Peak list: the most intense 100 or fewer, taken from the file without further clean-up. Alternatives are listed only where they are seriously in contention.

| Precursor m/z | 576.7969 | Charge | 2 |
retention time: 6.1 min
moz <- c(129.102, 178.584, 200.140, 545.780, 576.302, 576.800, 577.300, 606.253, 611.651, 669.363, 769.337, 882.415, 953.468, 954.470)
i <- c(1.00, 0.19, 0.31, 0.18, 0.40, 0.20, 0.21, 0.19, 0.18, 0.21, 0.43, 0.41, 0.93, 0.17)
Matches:
1. AKALYSEDAGK - high
PTMs: none; Formula: C50H81N13O18; Theoretical neutral mass: 1151.5823 Da; Precursor error: -2.6 ppm; Share of listed intensity explained: 73%; Backbone bonds with an ion: 3 of 10; Protein match: Ferredoxin (CPZ25_017175, A0A4V1GME3); Protein's organism: Eubacterium maltosivorans; Observed mass: 1151.579 Da
Fragment ions:
- 129.10: y1-H2O
- 200.14: b2
- 576.80: prec(2+)
- 577.30: prec(2+) iso1
- 769.34: y7
- 882.42: y8
- 953.47: y9
- 954.47: y9 iso1

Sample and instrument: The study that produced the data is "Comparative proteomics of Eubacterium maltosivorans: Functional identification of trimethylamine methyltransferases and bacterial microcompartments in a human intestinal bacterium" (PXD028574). The sample was prepared from Eubacterium maltosivorans. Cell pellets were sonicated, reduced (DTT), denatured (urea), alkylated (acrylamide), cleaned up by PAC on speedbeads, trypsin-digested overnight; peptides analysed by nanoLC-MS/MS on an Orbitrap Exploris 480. Sample conditions: material: cells; medium: basal medium with 2.5 g/L peptone and 2.5 g/L yeast extract; time: late exponential phase. The protein sample was treated with trypsin for digestion. Which instrument and fragmentation? Orbitrap Exploris 480 and HCD.